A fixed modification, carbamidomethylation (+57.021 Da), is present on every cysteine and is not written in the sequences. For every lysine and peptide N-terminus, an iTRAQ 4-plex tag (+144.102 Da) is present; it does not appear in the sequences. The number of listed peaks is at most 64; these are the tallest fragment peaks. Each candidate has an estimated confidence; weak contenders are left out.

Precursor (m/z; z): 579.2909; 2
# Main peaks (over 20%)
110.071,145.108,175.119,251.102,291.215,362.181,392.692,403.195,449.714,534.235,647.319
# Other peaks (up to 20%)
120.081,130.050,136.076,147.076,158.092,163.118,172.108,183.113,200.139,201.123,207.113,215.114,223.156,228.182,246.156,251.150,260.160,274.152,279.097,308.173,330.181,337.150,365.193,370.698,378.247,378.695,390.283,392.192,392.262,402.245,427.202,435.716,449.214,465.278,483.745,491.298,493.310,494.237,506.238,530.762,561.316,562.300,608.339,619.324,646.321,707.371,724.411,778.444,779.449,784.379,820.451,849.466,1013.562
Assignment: EEMIHNLQ (0.99)
Chemical formula: C46[13C]3H80N13[15N]O16S
Theoretical neutral mass: 1156.5668 Da
Error: +0.3 ppm
Cleavages seen: 7 of 7
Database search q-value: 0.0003
Taxon: Mus musculus
Precursor neutral mass: 1156.567 Da
Peak assignments: y1+ (147.076) | y2+ (260.160) | b1+ (274.152) | b2+ (403.195) | b3+ (534.235) | b4+ (647.319) | b5+ (784.379) | b5++ (392.692) | b6++ (449.714) | y1-NH3+ (130.050) | y4-NH3+ (494.237) | a1+ (246.156) | a3+ (506.238) | a4+ (619.324) | int. IH-CO (223.156) | int. IH (251.150) | int. IHN (365.193) | imm(H) (110.071) | intact tag (145.108)

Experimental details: The sample material stems from Mus musculus. Conditions of this sample: material: sperm; itraq mix: Cmtm4 knockout and wild type. Digestion protease: trypsin. Acquisition instrument: Q Exactive.